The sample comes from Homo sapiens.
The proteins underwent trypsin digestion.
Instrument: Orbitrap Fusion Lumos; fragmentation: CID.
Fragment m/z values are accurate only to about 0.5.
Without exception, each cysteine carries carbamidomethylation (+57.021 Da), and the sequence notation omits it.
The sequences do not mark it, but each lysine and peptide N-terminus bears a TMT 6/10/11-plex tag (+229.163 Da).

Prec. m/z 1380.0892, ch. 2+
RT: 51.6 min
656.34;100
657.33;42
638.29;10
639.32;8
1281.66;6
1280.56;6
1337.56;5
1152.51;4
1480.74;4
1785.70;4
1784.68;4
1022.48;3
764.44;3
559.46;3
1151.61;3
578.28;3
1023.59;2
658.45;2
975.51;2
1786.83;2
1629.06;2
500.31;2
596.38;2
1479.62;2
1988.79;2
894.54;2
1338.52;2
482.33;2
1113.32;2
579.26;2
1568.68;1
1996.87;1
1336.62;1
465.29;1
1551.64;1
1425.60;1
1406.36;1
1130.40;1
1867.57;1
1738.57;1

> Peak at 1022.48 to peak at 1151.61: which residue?
The two peaks differ by 129.13; this matches glutamate (E), residue mass 129.04.

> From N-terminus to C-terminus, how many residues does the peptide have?
A total of 24 residues.

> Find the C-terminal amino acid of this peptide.
R, that is, arginine.

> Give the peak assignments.
559.46: y5
578.28: b3
638.29: y6-H2O
656.34: y6
657.33: y6 13C
764.44: b5
975.51: y9
1022.48: b7
1023.59: b7 13C
1151.61: b8
1280.56: b9
1337.56: b10
1338.52: b10 13C
1551.64: b13-NH3
1568.68: b13
1784.68: b15
1785.70: b15 13C
1988.79: b17

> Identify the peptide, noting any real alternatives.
{"NYAGEEEEEGSGSSEGFDPPATDR": "99%"}

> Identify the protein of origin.
Y-box-binding protein 3 (YBX3, P16989), residues 191 to 214.